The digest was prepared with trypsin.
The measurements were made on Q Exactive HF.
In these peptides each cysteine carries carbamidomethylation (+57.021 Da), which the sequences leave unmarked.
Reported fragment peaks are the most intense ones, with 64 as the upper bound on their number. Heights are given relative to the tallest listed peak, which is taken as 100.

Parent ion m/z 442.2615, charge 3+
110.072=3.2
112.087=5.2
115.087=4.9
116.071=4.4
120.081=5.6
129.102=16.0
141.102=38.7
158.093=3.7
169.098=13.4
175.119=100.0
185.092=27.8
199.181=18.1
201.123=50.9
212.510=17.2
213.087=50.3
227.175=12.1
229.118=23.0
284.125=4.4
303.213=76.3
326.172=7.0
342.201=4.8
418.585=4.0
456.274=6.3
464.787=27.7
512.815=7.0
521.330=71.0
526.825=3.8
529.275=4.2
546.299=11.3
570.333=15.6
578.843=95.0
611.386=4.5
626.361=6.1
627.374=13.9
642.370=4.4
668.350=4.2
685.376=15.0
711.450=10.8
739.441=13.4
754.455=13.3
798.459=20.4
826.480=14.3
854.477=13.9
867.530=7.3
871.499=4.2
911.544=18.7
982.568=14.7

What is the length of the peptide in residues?
11 residues long.

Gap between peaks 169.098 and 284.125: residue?
A gap of 115.027 fits aspartate (D), residue mass 115.027.

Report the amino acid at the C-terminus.
Residue: arginine (R).

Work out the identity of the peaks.
175.119 y1; 303.213 y2; 546.299 y4; 464.787 y7²⁺; 521.330 y8²⁺; 578.843 y9²⁺; 627.374 y10²⁺; 418.585 y10³⁺; 169.098 b2; 284.125 b3; 158.093 y1-NH3; 529.275 y4-NH3; 685.376 y5-NH3; 798.459 y6-NH3; 911.544 y7-NH3; 456.274 y7-NH3²⁺; 512.815 y8-NH3²⁺; 570.333 y9-NH3²⁺; 141.102 a2; 185.092 internal PD-CO; 199.181 internal II-CO; 201.123 internal DI-CO; 213.087 internal PD; 227.175 internal II; 229.118 internal DI; 326.172 internal PDI; 342.201 internal DII; 112.087 imm(R-NH3)

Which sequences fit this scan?
APDIIIRNEKR 0.99